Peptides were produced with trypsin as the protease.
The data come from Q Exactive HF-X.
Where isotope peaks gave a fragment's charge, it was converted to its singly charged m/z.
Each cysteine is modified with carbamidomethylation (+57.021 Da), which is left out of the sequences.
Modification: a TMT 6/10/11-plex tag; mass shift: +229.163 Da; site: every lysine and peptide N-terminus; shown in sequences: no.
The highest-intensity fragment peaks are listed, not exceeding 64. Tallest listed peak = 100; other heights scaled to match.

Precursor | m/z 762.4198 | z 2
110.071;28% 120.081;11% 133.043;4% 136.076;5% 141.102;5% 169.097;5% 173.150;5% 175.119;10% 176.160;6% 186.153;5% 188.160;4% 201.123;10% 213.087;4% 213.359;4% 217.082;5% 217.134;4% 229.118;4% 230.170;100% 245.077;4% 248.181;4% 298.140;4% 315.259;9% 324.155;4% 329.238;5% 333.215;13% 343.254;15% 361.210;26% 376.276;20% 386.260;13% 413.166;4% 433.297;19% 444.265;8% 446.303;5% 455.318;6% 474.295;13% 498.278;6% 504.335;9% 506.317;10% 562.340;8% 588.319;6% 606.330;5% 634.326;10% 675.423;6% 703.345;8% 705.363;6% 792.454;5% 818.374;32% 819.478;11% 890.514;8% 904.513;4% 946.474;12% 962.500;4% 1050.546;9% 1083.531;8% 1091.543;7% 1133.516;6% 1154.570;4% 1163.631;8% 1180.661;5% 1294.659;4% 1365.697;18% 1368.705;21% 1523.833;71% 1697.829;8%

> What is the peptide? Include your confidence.
1) MLCAGSLEGK (confidence 0.99)

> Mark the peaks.
y1 at 376.28; y2 at 433.30; y3 at 562.34; y4 at 675.42; y6 at 819.48; y7 at 890.51; y8 at 1050.55; y9 at 1163.63; b1 at 361.21; b2 at 474.30; b3 at 634.33; b4 at 705.36; b7 at 962.50; b8 at 1091.54; a1 at 333.22; a2 at 446.30; a3 at 606.33; p at 1523.83; imm(C(cam)) at 133.04; tag ion at 230.17

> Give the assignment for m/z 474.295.
At m/z 474.295 the ion is b2, which denotes the first 2 residues (ML), charge 1+.